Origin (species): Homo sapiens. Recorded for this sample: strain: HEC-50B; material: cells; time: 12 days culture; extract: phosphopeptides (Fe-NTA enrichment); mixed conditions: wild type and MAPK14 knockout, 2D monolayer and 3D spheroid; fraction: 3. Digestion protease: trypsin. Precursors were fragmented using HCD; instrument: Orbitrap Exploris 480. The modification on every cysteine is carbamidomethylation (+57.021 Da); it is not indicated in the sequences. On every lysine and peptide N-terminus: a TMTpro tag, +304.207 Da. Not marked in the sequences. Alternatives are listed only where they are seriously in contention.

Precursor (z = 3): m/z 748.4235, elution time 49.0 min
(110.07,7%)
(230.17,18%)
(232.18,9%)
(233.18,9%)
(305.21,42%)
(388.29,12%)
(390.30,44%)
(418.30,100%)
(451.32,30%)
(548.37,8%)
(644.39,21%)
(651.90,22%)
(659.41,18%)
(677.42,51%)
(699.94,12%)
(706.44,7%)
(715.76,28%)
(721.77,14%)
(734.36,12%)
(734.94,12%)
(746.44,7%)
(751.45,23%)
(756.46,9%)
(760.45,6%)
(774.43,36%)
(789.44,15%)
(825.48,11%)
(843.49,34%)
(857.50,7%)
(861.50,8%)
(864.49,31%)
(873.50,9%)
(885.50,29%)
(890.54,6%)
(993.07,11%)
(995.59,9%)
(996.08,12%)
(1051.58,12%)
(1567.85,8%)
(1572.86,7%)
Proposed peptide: IPEPKEPS[Phospho]PEK
Estimated probability: 99%
Modifications: phosphorylation on S8 | Elemental formula: C80[13C]21H167N16[15N]6O31P | Matched intensity: 65% | Backbone bonds with an ion: 5 of 10 | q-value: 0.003 | From protein: Serine/arginine repetitive matrix protein 1 (SRRM1, Q8IYB3) | Organism: Homo sapiens | Neutral mass: 2242.249 Da | Residues whose order the peaks leave open: P2-E3, P4-E6, P7-S8, P9-E10
Labelled peaks:
b(1): 418.30
y(3): 677.42
a(1): 390.30
whole tag: 305.21
y(5)-H3PO4: 843.49
y(10)-H3PO4++: 864.49
y(1): 451.32
PEPKE internal: 885.50
p-H3PO4+++: 715.76
y(8)-H3PO4++: 751.45
b(6)++: 651.90
b(3): 644.39
y(3)-H2O: 659.41
b(8)-H3PO4++: 734.94
PEPK internal: 756.46
y(4)-H3PO4: 746.44